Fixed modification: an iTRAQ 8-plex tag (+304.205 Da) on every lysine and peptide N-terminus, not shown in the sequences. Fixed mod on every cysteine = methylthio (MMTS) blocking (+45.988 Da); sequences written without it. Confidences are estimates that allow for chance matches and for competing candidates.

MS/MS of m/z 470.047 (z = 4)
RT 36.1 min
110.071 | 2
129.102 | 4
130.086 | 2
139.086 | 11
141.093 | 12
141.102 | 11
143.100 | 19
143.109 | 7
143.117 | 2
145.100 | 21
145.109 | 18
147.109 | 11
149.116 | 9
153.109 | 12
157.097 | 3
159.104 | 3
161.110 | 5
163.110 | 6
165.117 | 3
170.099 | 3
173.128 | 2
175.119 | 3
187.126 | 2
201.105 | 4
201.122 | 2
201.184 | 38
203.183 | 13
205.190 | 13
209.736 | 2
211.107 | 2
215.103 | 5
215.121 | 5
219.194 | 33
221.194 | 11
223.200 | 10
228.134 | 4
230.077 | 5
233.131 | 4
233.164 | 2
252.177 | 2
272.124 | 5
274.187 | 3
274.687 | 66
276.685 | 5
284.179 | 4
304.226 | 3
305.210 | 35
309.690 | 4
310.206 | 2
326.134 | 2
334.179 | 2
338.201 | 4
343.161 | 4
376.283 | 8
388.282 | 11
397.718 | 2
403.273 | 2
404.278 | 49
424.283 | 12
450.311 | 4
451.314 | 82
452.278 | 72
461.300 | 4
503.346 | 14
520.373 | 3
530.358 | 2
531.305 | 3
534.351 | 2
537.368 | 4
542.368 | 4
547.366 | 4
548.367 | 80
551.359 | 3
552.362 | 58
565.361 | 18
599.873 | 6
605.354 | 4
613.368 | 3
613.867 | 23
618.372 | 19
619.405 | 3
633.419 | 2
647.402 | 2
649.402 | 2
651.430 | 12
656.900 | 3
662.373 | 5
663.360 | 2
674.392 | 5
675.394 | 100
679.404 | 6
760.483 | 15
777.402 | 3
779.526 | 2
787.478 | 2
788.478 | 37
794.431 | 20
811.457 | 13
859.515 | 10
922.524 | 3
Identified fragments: 451.314 is y(1)+ +K | 552.362 is y(2)+ +T | 276.685 is y(2)++ | 651.430 is y(3)+ +V | 542.368 is y(4)++ +K | 656.900 is y(6)++ +ND | 452.278 is b(1)+ +F | 565.361 is b(2)+ +L | 679.404 is b(3)+ +N | 794.431 is b(4)+ +D | 613.867 is b(5)++ +K | 534.351 is y(2)-H2O+ | 633.419 is y(3)-H2O+ | 662.373 is b(3)-NH3+ | 777.402 is b(4)-NH3+ | 605.354 is b(5)-NH3++ | 424.283 is a(1)+ | 537.368 is a(2)+ | 343.161 is int. LND | 647.402 is int. DKV | 305.210 is intact tag
Likeliest peptide: FLNDKVTK
Reliability: 0.99
PTMs: only the fixed ones; Bonds covered: 7 of 7; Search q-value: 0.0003; Stretches of unproven order: none
Another precursor seems to contribute: VVDGLAPK, charge 3, m/z 469.63; its peaks: 503.346 is b(2)+ | 548.367 is y(2)+ | 618.372 is b(3)+ | 619.405 is y(3)+ | 675.394 is b(4)+ | 788.478 is b(5)+ | 859.515 is b(6)+

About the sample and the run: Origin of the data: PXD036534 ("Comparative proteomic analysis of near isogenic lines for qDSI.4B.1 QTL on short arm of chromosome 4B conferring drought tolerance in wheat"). Sample from Triticum aestivum. Experimental condition: strain: near-isogenic line pair qDSI.4B.1-8; material: flag leaf; time: 7 days after anthesis; fraction: 8. Protease for the digest: trypsin. Note that the instrument was Q Exactive HF.